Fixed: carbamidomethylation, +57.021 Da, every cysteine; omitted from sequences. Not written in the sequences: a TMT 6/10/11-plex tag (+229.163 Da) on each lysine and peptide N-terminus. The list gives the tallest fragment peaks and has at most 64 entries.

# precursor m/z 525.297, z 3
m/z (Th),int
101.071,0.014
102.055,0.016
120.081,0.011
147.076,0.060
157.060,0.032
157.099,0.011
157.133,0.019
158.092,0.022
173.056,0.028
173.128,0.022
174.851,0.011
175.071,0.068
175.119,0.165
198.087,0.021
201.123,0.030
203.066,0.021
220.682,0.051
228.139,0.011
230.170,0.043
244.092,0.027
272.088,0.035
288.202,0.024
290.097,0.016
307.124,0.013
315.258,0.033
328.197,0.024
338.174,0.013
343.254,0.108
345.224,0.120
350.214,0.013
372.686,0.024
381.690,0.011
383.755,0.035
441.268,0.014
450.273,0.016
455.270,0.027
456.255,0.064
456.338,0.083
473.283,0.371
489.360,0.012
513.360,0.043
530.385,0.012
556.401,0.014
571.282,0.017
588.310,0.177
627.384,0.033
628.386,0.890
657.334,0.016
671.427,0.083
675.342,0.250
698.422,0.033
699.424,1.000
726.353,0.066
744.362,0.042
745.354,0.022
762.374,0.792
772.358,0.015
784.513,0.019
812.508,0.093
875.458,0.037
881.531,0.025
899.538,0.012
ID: ILGDAISSDQGIR
Confidence in the match: 0.99
Chemical formula: C64[13C]4H117N18[15N]O23
Calculated mass: 1572.8674 Da
Organism: Oceanidesulfovibrio marinus
Residues the ladder does not order: none
Fragment assignments: y1 at 175.119 | y2 at 288.202 | y3 at 345.224 | y4 at 473.283 | y5 at 588.310 | y6 at 675.342 | y6++ at 338.174 | y7 at 762.374 | y7++ at 381.690 | y8 at 875.458 | b1 at 343.254 | b2 at 456.338 | b3 at 513.360 | b4 at 628.386 | b5 at 699.424 | b6 at 812.508 | b7 at 899.538 | y1-NH3 at 158.092 | y3-NH3 at 328.197 | y4-H2O at 455.270 | y4-NH3 at 456.255 | y5-NH3 at 571.282 | y6-H2O at 657.334 | y7-H2O at 744.362 | y7-NH3 at 745.354 | y7-H2O++ at 372.686 | b7-H2O at 881.531 | a1 at 315.258 | a5 at 671.427 | a6 at 784.513 | internal SS-CO at 147.076 | internal SS-H2O at 157.060 | internal GD at 173.056 | internal IS-CO at 173.128 | internal SS at 175.071 | internal IS at 201.123 | internal SD at 203.066 | internal DQ at 244.092 | internal SSD-H2O at 272.088 | internal SSD at 290.097 | immonium Q at 101.071 | intact tag at 230.170

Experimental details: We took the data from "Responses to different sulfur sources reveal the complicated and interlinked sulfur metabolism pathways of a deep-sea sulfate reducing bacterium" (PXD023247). Sample organism: Oceanidesulfovibrio marinus. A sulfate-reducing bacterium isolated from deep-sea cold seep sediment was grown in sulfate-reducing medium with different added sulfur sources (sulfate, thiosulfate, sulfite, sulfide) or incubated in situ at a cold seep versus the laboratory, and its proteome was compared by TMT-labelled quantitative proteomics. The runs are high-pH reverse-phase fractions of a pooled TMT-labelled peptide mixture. Experimental condition: run type: fraction series; strain: CS1; material: cells. Proteins were digested with trypsin. Setup: Q Exactive Plus, HCD.